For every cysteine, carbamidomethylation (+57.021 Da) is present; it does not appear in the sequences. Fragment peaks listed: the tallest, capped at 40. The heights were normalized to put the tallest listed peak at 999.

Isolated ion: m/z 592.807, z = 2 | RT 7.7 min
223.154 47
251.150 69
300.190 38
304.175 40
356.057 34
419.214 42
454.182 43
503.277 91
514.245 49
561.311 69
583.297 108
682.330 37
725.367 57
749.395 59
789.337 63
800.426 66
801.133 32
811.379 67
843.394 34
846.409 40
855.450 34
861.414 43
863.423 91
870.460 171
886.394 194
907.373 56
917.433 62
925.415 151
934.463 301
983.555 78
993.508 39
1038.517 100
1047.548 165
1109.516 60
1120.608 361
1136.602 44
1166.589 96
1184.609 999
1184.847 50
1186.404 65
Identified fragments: {"y_4": 503.277, "y_6 +M(+15.99)V": 749.395, "y_7 +N": 863.423, "y_8 +A": 934.463, "y_9 +I": 1047.548, "b_2 +HI": 251.150, "b_6": 682.330, "b_7 +E": 811.379, "b_8 +N": 925.415, "b_9 +L": 1038.517, "y_7-NH3": 846.409, "y_8-CH4SO": 870.460, "y_8-NH3": 917.433, "y_9-CH4SO": 983.555, "b_3-H2O": 304.175, "b_8-CH4SO": 861.414, "a_2": 223.154, "prec": 1184.609}
Candidates:
1. HIANM(+15.99)VENLK - 0.99
PTMs: oxidation on M5
Formula: C50H85N15O16S
Explained intensity: 61%
Bond coverage: 8 of 9
Organism: Mus musculus
Order not fixed by the main ion series: M5-V6

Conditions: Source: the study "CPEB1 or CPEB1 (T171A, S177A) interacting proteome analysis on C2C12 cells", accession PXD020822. Source organism: Mus musculus. The sample: strain: C2C12; material: myoblast cells; treatment: mVenus antibody immunoprecipitation; time: 48 hours after transfection; medium: DMEM with 10% fetal bovine serum. The digesting enzyme was trypsin. The mass spectrometer used for acquisition was timsTOF Pro.